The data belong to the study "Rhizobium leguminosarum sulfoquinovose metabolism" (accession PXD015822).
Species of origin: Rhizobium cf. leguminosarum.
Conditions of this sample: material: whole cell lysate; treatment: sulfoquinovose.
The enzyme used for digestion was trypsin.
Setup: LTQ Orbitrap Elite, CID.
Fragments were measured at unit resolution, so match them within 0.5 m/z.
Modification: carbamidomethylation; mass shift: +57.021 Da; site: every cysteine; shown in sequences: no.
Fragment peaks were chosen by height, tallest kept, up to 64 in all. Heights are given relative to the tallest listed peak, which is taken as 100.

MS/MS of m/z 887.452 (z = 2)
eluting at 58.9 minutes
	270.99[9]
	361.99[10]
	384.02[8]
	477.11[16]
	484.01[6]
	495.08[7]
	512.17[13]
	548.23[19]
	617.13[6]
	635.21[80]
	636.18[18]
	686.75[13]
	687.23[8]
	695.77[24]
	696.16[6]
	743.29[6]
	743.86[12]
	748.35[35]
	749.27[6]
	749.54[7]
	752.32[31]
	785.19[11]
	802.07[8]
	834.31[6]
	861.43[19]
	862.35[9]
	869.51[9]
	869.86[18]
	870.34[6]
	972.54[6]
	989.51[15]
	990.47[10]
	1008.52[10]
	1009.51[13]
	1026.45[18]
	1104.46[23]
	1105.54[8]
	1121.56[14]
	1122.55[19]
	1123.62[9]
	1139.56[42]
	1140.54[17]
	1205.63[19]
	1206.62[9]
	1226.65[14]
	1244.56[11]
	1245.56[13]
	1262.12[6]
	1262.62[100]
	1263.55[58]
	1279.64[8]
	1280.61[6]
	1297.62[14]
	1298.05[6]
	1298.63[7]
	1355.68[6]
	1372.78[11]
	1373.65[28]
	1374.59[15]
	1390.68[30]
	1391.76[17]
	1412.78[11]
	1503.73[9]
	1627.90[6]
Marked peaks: {"477.11": "y4", "548.23": "y5", "635.21": "y6", "748.35": "y7", "861.43": "y8", "989.51": "y9", "1104.46": "y10", "1205.63": "y11", "1262.62": "y12", "1390.68": "y13", "695.77": "y13(2+)", "1503.73": "y14", "752.32": "y14(2+)", "802.07": "y15(2+)", "270.99": "b3", "512.17": "b5", "785.19": "b8", "1026.45": "b10", "1139.56": "b11", "1226.65": "b12", "1297.62": "b13", "1412.78": "b14", "1627.90": "b16", "617.13": "y6-18", "972.54": "y9-17", "1244.56": "y12-18", "1245.56": "y12-17", "1373.65": "y13-17", "686.75": "y13-18(2+)", "743.29": "y14-18(2+)", "1008.52": "b10-18", "1009.51": "b10-17", "1121.56": "b11-18", "1122.55": "b11-17", "1279.64": "b13-18", "636.18": "y6 13C", "749.27": "y7 13C", "862.35": "y8 13C", "990.47": "y9 13C", "1105.54": "y10 13C", "1123.62": "b11-17 13C", "1140.54": "b11 13C", "1206.62": "y11 13C", "1263.55": "y12 13C", "1374.59": "y13-17 13C", "1391.76": "y13 13C"}
Proposed peptide: GNVIQGTDQLLSADSQK
Posterior probability: 99%
Other candidates: none close
PTMs: none
Formula: C73H124N22O29
Monoisotopic mass: 1772.8905 Da
Matched intensity: 86%
Bond coverage: 14 of 16
Observed mass: 1772.889 Da
Order not shown by the fragments: G1-N2, S15-Q16